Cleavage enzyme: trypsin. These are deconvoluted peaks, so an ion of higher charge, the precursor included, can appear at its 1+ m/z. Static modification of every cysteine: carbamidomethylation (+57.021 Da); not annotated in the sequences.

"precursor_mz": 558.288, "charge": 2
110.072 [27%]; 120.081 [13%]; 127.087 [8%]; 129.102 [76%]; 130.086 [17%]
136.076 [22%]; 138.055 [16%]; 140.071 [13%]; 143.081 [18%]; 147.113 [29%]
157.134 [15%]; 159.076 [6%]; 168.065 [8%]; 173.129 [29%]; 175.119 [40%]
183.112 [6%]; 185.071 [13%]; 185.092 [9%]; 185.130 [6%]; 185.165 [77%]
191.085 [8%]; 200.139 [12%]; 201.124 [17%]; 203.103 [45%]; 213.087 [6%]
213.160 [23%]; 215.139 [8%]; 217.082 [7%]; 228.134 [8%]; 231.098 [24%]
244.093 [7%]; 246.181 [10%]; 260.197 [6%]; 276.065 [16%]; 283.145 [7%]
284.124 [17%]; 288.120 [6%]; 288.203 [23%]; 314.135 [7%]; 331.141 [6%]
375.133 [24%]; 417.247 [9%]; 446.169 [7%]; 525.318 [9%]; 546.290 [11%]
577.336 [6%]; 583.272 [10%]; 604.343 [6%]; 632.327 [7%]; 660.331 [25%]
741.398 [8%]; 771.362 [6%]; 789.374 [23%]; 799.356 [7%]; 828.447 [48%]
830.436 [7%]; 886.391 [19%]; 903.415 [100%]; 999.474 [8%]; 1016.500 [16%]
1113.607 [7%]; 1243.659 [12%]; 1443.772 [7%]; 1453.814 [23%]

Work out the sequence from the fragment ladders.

The neutral mass of the precursor (m/z 558.288, 2+) is 1114.561 Da.

Take water plus a proton (19.018) as the start and read the y series from the C-terminus:
y1 175.119: +156.101 = R
y2 288.203: +113.084 = L/I
y3 417.247: +129.044 = E
y4 546.290: +129.043 = E
y5 660.331: +114.041 = N
y6 789.374: +129.043 = E
y7 903.415: +114.041 = N
y8 1016.500: +113.085 = L/I
Between the last y ion and the whole peptide (MH+): 99.07 = V

So the match is VLNENEEIR, and its mass works out to 1114.562 Da. The steps do not tell L from I, so the letters chosen there are not shown by the ladders.

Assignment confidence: almost certain
Fragment assignments: {"y1": 175.119, "a2": 185.165, "b2": 213.160, "y2": 288.203, "y3": 417.247, "y4": 546.290, "y5": 660.331, "y6-H2O": 771.362, "y6": 789.374, "y7-NH3": 886.391, "y7": 903.415, "y8-NH3": 999.474, "y8": 1016.500}